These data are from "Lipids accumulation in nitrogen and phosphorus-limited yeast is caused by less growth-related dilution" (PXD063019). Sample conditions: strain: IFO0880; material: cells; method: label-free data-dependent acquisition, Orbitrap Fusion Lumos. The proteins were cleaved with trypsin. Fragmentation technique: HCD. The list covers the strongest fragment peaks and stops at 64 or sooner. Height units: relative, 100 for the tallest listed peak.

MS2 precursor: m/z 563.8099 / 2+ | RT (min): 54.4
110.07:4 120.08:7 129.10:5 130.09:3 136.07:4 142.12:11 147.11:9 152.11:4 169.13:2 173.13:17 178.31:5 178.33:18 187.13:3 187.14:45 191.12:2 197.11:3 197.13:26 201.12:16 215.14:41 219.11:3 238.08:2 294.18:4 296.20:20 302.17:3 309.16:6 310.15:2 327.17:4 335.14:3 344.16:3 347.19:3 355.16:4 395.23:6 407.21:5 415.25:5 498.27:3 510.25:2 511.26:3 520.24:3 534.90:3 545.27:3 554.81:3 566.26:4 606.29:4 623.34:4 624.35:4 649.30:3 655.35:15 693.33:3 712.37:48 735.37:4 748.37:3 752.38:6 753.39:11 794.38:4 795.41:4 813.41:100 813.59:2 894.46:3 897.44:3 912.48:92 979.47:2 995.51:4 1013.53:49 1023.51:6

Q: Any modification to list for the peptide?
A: No, nothing to report.

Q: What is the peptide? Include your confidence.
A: ITVTGPYTFK
Match probability: 99%
Alternative assignments: -

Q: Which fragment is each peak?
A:
imm(F): 120.08
y1-H2O: 129.10
y1-NH3: 130.09
imm(Y): 136.07
y1: 147.11
internal-TV-CO: 173.13
a2: 187.14
b2-H2O: 197.13
internal-TV: 201.12
b2: 215.14
y2: 294.18
b3-H2O: 296.20
internal-TVT: 302.17
y3: 395.23
y7^2: 407.21
b4: 415.25
y9-H2O^2: 498.27
parent-H2O^2: 554.81
y5: 655.35
y6: 712.37
y7-H2O: 795.41
y7: 813.41
y8-H2O: 894.46
y8: 912.48
y9-H2O: 995.51
y9: 1013.53